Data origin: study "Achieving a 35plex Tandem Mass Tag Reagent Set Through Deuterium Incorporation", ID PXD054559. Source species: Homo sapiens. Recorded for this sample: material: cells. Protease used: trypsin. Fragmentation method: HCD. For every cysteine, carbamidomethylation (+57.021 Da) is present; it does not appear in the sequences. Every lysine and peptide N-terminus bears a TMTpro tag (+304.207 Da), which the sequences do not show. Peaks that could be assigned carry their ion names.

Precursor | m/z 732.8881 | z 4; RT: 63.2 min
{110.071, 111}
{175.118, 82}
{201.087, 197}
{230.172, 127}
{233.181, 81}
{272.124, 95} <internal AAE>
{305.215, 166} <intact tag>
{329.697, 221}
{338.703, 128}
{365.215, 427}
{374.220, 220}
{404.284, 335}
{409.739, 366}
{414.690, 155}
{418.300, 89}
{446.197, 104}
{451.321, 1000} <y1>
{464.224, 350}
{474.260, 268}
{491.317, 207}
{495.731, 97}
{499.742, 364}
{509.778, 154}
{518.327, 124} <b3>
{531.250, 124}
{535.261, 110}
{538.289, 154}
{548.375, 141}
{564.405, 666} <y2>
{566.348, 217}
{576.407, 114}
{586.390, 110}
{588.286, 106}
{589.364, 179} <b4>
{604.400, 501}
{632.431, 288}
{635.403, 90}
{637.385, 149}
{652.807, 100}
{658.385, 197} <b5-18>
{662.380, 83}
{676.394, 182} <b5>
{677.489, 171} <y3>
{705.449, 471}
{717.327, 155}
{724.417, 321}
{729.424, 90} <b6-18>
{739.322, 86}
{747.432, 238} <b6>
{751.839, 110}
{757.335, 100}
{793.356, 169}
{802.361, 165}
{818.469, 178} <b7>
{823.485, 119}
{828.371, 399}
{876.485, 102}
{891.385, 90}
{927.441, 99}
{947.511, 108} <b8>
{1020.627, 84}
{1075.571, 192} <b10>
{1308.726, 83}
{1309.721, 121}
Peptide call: AAAASAAEAGIATTGTEDSDDALLK 90%
Modifications: only the fixed ones
Formula: C111[13C]14H208N28[15N]4O47
Calculated mass: 2927.5221 Da
Intensity explained: 28%
Bond coverage: 10 of 24
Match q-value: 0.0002
Measured neutral mass: 2927.523 Da
Order not shown by the fragments: A1-A3, A9-G10, I11-A22